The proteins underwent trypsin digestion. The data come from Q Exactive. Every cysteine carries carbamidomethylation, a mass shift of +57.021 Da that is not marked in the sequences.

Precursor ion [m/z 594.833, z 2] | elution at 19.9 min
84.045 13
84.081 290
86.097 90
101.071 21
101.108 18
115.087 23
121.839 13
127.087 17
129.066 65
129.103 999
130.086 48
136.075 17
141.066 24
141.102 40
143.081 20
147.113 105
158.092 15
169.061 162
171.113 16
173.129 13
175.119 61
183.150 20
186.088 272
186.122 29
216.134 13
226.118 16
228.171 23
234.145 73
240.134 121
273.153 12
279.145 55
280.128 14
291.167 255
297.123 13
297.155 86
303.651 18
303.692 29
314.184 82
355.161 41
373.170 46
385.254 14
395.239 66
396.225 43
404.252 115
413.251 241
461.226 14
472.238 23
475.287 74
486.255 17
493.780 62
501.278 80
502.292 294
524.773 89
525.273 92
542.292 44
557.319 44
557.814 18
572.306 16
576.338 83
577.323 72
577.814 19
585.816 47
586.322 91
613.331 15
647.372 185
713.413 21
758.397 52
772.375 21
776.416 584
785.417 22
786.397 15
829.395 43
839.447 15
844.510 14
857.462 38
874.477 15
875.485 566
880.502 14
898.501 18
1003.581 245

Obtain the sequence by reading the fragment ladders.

Precursor (2+) at m/z 594.833: neutral mass 1187.651 Da.

y ions, from the C-terminus, starting at water plus a proton (19.018):
y1 147.113: +128.095 = K
y2 234.145: +87.032 = S
y3 291.167: +57.022 = G
y4 404.252: +113.085 = L/I
y5 475.287: +71.035 = A
y6 576.338: +101.051 = T
y7 647.372: +71.034 = A
y8 776.416: +129.044 = E
y9 875.485: +99.069 = V
y10 1003.581: +128.096 = K
Taking the last y ion from MH+ leaves 185.08 = a gap that could be A + N, or G + Q

The b ladder begins at 1.007 (a proton) and is read from the N-terminus:
b2 186.088: +185.081 = a gap that could be A + N, or G + Q
b3 314.184: +128.096 = K
b4 413.251: +99.067 = V
b5 542.292: +129.041 = E
b6 613.331: +71.039 = A
b8 785.417: +172.086 = a gap that could be A + T
b9 898.501: +113.084 = L/I
From the last b ion up to MH+ less water: 272.15 = an unassigned stretch

Together the steps give <185.081>KVEATALGSK, with each open stretch written as its mass. L is written for L/I.

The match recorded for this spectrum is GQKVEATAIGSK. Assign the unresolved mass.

185.081: GQ, 185.080 by calculation
Peptide mass: 1187.651 Da (calculated).

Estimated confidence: almost certain
Interpreted peaks:
- 147.113: y1
- 234.145: y2
- 291.167: y3
- 404.252: y4
- 475.287: y5
- 576.338: y6
- 647.372: y7
- 776.416: y8
- 875.485: y9
- 1003.581: y10
- 502.292: y10(2+)
- 186.088: b2
- 314.184: b3
- 413.251: b4
- 542.292: b5
- 613.331: b6
- 785.417: b8
- 898.501: b9
- 129.103: y1-18
- 130.086: y1-17
- 216.134: y2-18
- 273.153: y3-18
- 493.780: y10-17(2+)
- 557.319: y11-18(2+)
- 557.814: y11-17(2+)
- 169.061: b2-17
- 297.155: b3-17
- 395.239: b4-18
- 396.225: b4-17
- 158.092: a2
- 385.254: a4
- 586.322: precursor-17(2+)
- 171.113: internal IG
- 228.171: internal KV
- 373.170: internal EATA
- 84.045: imm E-18
- 84.081: imm K-17
- 86.097: imm L/I
- 101.071: imm Q
- 101.108: imm K